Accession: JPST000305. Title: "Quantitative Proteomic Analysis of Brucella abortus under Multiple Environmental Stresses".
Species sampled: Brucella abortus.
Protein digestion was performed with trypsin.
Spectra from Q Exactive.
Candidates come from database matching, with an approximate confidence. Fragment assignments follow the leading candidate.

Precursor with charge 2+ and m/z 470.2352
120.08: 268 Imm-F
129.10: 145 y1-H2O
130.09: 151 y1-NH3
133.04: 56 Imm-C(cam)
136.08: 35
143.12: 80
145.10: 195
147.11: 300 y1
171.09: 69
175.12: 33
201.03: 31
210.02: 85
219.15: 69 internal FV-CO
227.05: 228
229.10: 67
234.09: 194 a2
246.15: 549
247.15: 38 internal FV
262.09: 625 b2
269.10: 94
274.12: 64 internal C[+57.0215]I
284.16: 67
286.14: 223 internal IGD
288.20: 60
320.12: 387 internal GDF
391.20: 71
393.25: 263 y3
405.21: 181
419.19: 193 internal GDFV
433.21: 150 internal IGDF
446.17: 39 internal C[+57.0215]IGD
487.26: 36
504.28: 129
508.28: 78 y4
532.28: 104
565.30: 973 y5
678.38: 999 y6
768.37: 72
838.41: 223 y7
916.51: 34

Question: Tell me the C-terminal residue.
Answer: Lysine, i.e. K.

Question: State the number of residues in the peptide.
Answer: The peptide has 8 residues.

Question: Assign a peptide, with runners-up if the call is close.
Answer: TC[+57.0215]IGDFVK
Estimated confidence: confident, 99%

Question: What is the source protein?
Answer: Saccharopine dehydrogenase family protein (BruAb1_0361, Q57F24), residues 315 to 322.

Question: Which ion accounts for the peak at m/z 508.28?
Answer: Peak at m/z 508.28, assigned y4: the last 4 residues (DFVK), charge 1+.

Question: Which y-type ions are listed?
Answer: y1, y3, y4, y5, y6 and y7.